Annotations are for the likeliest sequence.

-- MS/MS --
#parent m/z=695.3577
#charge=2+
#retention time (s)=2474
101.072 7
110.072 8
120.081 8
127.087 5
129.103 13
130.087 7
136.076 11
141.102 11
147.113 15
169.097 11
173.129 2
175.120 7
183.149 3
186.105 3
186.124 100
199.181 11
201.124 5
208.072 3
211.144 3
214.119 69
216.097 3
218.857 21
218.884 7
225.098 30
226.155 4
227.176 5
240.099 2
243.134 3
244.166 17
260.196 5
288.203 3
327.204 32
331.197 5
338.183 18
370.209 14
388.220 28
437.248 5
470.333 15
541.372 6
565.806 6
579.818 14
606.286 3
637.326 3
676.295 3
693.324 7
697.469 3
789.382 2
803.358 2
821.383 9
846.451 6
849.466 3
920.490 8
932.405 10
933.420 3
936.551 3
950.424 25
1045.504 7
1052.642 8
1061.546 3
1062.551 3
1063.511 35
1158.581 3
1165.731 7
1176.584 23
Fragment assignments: 147.113 = y1 +K, 244.166 = y2 +P, 331.197 = y3 +S, 388.220 = y4 +G, 606.286 = y5 +W(+31.99), 693.324 = y6 +S, 821.383 = y7 +Q, 950.424 = y8 +E, 1063.511 = y9 +I, 1176.584 = y10 +I, 214.119 = b2 +NV, 327.204 = b3 +I, 129.103 = y1-H2O, 130.087 = y1-NH3, 226.155 = y2-H2O, 370.209 = y4-H2O, 676.295 = y6-NH3, 803.358 = y7-H2O, 932.405 = y8-H2O, 1045.504 = y9-H2O, 1158.581 = y10-H2O, 186.124 = a2, 199.181 = internal II-CO, 216.097 = internal QS, 227.176 = internal II, 243.134 = internal IE, 101.072 = imm Q
Rank 1: NVIIEQSW(+31.99)GSPK, 0.90
Mods: dioxidation on W8; Chemical formula: C61H96N16O21; Backbone bonds with an ion: 10 of 11; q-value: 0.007; Measured neutral mass: 1388.701 Da; Order not shown by the fragments: N1-V2

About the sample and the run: The sample was sourced from Drosophila melanogaster. The study examines how the CELF family RNA-binding protein Bruno 1 (Bru1) controls myofibril assembly, growth and maturation and a developmental splicing transition in Drosophila indirect flight muscle. Whole-proteome label-free mass spectrometry compared control (w1118) and bru1 mutant (bru1M2) flight muscle at 72 h after puparium formation and in 1-day adults, with 4 biological replicates per genotype, alongside mRNA-Seq. Proteolysis was carried out with trypsin. Instrument = Q Exactive HF; fragmentation = HCD.